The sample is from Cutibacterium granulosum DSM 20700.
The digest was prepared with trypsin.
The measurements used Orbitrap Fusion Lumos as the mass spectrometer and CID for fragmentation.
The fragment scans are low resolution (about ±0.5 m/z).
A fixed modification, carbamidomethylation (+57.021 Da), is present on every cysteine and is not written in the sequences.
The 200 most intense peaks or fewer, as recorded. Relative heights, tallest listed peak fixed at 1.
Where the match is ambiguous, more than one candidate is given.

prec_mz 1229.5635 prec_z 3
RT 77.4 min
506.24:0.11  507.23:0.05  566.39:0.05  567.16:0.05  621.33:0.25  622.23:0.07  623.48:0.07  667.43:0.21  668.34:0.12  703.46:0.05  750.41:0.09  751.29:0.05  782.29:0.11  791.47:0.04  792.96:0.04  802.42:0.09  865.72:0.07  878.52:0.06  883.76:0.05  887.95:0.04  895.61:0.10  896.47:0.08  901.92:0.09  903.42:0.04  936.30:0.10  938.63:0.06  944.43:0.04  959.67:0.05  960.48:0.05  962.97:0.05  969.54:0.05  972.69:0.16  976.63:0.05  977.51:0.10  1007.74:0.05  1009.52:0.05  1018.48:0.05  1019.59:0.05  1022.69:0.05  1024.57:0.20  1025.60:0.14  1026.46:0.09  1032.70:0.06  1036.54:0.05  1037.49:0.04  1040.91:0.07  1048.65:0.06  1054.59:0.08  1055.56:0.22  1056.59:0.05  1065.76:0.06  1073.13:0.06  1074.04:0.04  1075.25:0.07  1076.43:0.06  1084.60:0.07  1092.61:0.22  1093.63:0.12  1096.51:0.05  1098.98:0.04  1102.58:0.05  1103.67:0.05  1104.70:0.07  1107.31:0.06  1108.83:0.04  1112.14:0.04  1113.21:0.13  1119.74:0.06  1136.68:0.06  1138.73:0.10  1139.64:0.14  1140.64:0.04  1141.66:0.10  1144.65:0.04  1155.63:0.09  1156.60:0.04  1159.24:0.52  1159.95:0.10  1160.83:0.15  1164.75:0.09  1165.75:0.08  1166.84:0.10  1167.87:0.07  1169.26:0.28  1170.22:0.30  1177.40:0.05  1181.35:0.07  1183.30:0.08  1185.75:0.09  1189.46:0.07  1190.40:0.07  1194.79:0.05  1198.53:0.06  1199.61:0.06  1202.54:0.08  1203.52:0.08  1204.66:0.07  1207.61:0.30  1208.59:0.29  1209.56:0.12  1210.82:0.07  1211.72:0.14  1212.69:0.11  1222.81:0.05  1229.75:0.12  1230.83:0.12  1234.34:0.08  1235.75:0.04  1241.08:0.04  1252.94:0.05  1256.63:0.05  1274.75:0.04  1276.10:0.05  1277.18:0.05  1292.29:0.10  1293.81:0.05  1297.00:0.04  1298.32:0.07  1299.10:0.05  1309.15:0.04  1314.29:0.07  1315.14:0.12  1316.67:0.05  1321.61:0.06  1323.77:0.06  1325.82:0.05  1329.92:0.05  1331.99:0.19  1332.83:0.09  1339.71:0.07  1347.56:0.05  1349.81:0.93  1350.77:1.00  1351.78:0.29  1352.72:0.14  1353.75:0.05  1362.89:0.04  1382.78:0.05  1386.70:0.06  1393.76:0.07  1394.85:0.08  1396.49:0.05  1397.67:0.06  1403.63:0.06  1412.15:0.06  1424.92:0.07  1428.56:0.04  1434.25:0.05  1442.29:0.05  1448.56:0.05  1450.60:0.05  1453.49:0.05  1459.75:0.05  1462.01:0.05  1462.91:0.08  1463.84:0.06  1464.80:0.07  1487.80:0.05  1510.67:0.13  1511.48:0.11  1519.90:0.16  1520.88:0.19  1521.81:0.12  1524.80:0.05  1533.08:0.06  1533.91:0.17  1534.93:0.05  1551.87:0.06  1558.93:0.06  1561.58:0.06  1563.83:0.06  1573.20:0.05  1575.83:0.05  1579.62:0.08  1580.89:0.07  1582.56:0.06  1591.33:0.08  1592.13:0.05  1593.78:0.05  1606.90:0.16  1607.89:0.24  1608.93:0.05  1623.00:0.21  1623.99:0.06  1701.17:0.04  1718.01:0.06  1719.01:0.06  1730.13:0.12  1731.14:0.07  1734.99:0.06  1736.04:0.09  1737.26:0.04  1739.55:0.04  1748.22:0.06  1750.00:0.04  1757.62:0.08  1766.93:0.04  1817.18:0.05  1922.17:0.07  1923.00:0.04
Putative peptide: FRSDDEKVDDWGEWWQ[Deamidated]SGLPLN[Deamidated]EIDTYLDR
Confidence in the match: 0.95
Modified residues: deamidation on Q16 and deamidation on N22
Calculated monoisotopic mass: 3685.6485 Da
Precursor mass error: +5.5 ppm
Matched intensity: 26%
Cleavages seen: 17 of 29
Protein: CRISPR-associated protein CasA (H641_00684, U1F376)
Residues: 66-95
Protein's organism: Cutibacterium granulosum
Measured neutral mass: 3685.669 Da
What each peak is: 506.24 b4+, 507.23 b4+ isotope, 566.39 y4+, 621.33 b5+, 622.23 b5+ isotope, 667.43 y5+, 668.34 y5+ isotope, 750.41 b6+, 751.29 b6+ isotope, 895.61 y7+, 896.47 y7+ isotope, 977.51 b8+, 1024.57 y8+, 1025.60 y8+ isotope, 1092.61 b9+, 1093.63 b9+ isotope, 1113.21 b18++, 1138.73 y19-H2O++, 1139.64 y9+, 1140.64 y9+ isotope, 1160.83 b19-H2O++, 1207.61 b10+, 1349.81 y11+, 1393.76 b11+, 1462.91 y12+, 1463.84 y12+ isotope, 1510.67 b25++, 1519.90 y13+, 1533.91 y25++, 1591.33 y26++, 1606.90 y14+, 1736.04 y15+